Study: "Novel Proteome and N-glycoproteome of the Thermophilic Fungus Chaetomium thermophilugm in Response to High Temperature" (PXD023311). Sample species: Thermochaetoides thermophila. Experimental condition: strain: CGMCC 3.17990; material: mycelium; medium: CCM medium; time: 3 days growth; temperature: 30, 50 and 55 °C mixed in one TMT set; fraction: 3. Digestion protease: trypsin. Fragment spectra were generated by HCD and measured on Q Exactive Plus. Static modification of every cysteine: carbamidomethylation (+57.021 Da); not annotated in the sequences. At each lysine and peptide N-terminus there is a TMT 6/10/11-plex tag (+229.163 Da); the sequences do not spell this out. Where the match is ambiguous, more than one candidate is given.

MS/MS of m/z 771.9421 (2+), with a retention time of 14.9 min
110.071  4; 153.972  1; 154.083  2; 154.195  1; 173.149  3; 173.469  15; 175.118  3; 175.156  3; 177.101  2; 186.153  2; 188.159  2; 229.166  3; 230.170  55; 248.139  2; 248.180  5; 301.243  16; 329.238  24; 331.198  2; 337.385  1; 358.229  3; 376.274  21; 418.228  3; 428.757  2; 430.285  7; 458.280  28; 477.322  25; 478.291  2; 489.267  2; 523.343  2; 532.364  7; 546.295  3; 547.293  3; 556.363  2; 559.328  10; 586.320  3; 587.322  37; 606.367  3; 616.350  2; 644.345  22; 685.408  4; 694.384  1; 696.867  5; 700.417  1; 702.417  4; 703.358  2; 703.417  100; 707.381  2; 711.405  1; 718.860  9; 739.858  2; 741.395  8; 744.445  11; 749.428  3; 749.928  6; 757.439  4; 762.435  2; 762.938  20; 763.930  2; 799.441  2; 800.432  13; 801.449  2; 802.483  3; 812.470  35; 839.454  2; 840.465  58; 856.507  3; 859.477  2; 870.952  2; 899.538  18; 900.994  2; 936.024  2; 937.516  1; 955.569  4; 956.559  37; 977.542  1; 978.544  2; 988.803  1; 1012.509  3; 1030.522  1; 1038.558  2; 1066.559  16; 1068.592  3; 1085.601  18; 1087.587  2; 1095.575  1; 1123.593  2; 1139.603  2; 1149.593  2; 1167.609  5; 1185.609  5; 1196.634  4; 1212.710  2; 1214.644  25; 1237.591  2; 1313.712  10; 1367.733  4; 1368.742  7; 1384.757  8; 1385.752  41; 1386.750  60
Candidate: VEEGPVPETK (0.99)
Mods: only the fixed ones
Molecular formula: C63[13C]8H117N13[15N]2O22
Calculated monoisotopic mass: 1541.8707 Da
Mass error: -0.7 ppm
Explained intensity: 65%
Taxon: Chaetomium thermophilum
Residues the ladder does not order: none
Assigned peaks:
* 703.417 = y_4
* 840.465 = b_6
* 230.170 = intact tag
* 587.322 = b_3
* 956.559 = y_7
* 812.470 = a_6
* 458.280 = b_2
* 1214.644 = y_9
* 477.322 = y_2
* 329.238 = b_1
* 644.345 = b_4
* 376.274 = y_1
* 762.938 = parent-H2O++
* 1085.601 = y_8
* 899.538 = y_6
* 301.243 = a_1
* 1066.559 = b_8
* 559.328 = a_3
* 741.395 = b_5
* 430.285 = a_2
* 1167.609 = b_9
* 1196.634 = y_9-H2O
* 685.408 = y_4-H2O
* 802.483 = y_5
* 606.367 = y_3
* 1149.593 = b_9-H2O
* 616.350 = a_4
* 1038.558 = a_8
* 937.516 = b_7